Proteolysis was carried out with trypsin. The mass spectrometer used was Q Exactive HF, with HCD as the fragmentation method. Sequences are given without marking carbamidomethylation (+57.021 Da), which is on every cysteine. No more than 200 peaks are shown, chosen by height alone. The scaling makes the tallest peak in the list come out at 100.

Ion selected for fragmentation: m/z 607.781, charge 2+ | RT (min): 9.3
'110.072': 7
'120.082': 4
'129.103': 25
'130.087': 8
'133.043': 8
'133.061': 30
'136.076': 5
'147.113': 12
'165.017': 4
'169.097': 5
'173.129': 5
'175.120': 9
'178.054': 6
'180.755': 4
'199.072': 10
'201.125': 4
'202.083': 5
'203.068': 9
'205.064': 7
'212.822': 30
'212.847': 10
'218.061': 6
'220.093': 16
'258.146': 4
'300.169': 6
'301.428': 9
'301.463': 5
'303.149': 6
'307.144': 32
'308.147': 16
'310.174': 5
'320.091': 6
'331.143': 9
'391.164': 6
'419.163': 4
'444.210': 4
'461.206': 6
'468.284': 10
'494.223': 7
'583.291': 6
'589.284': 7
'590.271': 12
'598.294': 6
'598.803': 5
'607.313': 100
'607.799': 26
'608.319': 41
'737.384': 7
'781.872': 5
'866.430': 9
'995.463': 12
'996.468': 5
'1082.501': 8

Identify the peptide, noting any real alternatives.
KPLEPDGEESN (confidence 0.99)

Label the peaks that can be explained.
ion	m/z
y_1	133.061
y_2	220.093
b_4	468.284
b_7	737.384
b_8	866.430
b_9	995.463
b_10	1082.501
y_2-H2O	202.083
y_2-NH3	203.068
b_9 isotope	996.468

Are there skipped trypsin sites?
It has none.

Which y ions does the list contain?
y1 and y2.

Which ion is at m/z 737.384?
At m/z 737.384: b_7, corresponding to the first 7 residues (KPLEPDG), charge 1+.